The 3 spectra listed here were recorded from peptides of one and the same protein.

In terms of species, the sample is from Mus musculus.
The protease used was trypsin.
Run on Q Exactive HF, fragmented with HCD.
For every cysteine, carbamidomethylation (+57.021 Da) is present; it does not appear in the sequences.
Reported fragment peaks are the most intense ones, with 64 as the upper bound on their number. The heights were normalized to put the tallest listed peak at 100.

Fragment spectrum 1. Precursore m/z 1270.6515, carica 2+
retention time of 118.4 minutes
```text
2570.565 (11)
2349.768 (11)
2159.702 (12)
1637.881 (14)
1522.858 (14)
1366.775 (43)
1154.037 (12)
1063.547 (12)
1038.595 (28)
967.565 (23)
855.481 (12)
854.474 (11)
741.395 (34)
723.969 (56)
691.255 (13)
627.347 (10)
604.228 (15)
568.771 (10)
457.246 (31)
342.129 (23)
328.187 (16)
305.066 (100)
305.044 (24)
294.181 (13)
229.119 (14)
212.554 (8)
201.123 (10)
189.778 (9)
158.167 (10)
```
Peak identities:
| m/z | ion |
|---|---|
| 294.181 | y(2)+ +FK |
| 457.246 | y(3)+ +Y |
| 627.347 | y(5)+ +AV |
| 741.395 | y(6)+ +N |
| 854.474 | y(7)+ +I |
| 967.565 | y(8)+ +L |
| 1038.595 | y(9)+ +A |
| 1366.775 | y(12)+ +TNL |
| 1522.858 | y(14)+ +GV |
| 1637.881 | y(15)+ +D |
| 1063.547 | y(19)++ |
| 229.119 | b(2)+ +DL |
| 328.187 | b(3)+ +V |
| 201.123 | a(2)+ |
| 342.129 | internal-PED |
| 604.228 | internal-PEDFD |
| 855.481 | y(7)+ iso1 |
Sequence: DLVSPEDFDGVTNLALINAVYFK (very high)

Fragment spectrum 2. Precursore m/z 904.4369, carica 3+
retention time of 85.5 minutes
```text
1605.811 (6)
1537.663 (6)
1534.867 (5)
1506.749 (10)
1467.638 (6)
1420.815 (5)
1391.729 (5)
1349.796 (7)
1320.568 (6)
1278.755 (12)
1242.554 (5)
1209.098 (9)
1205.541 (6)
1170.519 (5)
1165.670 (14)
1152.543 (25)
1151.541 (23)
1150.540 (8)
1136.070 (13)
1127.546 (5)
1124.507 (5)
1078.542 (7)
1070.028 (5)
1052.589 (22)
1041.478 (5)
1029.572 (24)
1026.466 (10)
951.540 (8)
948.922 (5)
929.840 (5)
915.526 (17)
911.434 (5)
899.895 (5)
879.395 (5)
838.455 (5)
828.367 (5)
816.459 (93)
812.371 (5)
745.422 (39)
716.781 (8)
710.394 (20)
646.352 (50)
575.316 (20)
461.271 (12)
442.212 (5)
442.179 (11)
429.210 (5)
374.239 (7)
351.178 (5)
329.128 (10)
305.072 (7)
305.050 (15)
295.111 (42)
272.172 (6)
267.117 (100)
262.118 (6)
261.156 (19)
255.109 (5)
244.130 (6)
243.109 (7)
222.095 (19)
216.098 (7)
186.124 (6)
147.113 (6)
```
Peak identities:
| m/z | ion |
|---|---|
| 147.113 | y(1)+ +K |
| 261.156 | y(2)+ +N |
| 374.239 | y(3)+ +I |
| 461.271 | y(4)+ +S |
| 575.316 | y(5)+ +N |
| 646.352 | y(6)+ +A |
| 745.422 | y(7)+ +V |
| 816.459 | y(8)+ +A |
| 915.526 | y(9)+ +V |
| 1029.572 | y(10)+ +N |
| 1391.729 | y(13)+ +FSQ |
| 1506.749 | y(14)+ +D |
| 1605.811 | y(15)+ +V |
| 1078.542 | y(20)++ |
| 1209.098 | y(22)++ +FN |
| 295.111 | b(2)+ +MY |
| 442.179 | b(3)+ +F |
| 1205.541 | b(10)+ |
| 1320.568 | b(11)+ +D |
| 1467.638 | b(12)+ +F |
| 244.130 | y(2)-NH3+ |
| 1070.028 | y(20)-NH3++ |
| 267.117 | a(2)+ |
| 216.098 | internal-SQ |
| 243.109 | internal-QN |
| 262.118 | internal-FN |
| 351.178 | internal-VNH |
| 429.210 | internal-SQNV |
Sequence: MYFNAEVNHVDFSQNVAVANSINK (very high)

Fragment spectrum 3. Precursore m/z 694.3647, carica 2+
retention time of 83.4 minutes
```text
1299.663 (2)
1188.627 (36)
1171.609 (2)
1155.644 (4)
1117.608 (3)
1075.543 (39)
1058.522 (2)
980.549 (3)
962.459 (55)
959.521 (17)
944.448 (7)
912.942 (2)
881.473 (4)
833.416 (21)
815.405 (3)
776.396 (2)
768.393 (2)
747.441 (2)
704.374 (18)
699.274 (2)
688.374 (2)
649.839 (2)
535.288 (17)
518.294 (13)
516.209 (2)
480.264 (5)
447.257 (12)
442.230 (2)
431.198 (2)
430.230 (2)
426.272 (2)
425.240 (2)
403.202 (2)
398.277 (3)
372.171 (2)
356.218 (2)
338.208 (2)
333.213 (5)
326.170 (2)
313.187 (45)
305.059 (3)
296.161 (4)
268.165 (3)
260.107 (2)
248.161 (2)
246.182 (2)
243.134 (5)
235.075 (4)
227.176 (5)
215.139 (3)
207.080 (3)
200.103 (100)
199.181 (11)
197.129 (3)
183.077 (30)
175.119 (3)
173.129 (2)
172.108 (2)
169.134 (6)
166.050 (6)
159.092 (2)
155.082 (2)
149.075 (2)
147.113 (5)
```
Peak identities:
| m/z | ion |
|---|---|
| 147.113 | y(1)+ +K |
| 246.182 | y(2)+ +V |
| 333.213 | y(3)+ +S |
| 447.257 | y(4)+ +N |
| 518.294 | y(5)+ +A |
| 704.374 | y(6)+ +W |
| 833.416 | y(7)+ +E |
| 962.459 | y(8)+ +E |
| 1075.543 | y(9)+ +I |
| 1188.627 | y(10)+ +L |
| 200.103 | b(2)+ +AQ |
| 313.187 | b(3)+ +L |
| 426.272 | b(4)+ +I |
| 430.230 | y(4)-NH3+ |
| 815.405 | y(7)-H2O+ |
| 944.448 | y(8)-H2O+ |
| 1058.522 | y(9)-NH3+ |
| 1171.609 | y(10)-NH3+ |
| 1299.663 | y(11)-NH3+ |
| 649.839 | y(11)-H2O++ |
| 183.077 | b(2)-NH3+ |
| 296.161 | b(3)-NH3+ |
| 172.108 | a(2)+ |
| 398.277 | a(4)+ |
| 199.181 | internal-LI-CO |
| 215.139 | internal-IE-CO |
| 227.176 | internal-LI |
| 243.134 | internal-IE |
| 338.208 | internal-LIE-H2O |
| 356.218 | internal-LIE |
| 516.209 | internal-EEWA |
| 159.092 | immonium W |
Sequence: AQLIEEWANSVK (very high)
Probable co-eluting peptide: M(+15.99)SPVPDLVPGSFK/2 at m/z 695.36, with b(2)+ 235.075, b(4)+ 431.198, y(5)+ 535.288, y(7)+ 747.441, y(9)+ 959.521, y(11)+ 1155.644

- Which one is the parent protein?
  Neuroserpin (Serpini1, O35684).

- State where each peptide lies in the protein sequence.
  MYFNAEVNHVDFSQNVAVANSINK (130-153), DLVSPEDFDGVTNLALINAVYFK (165-187), AQLIEEWANSVK (273-284).

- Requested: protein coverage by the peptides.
  59 of 410 residues (14%).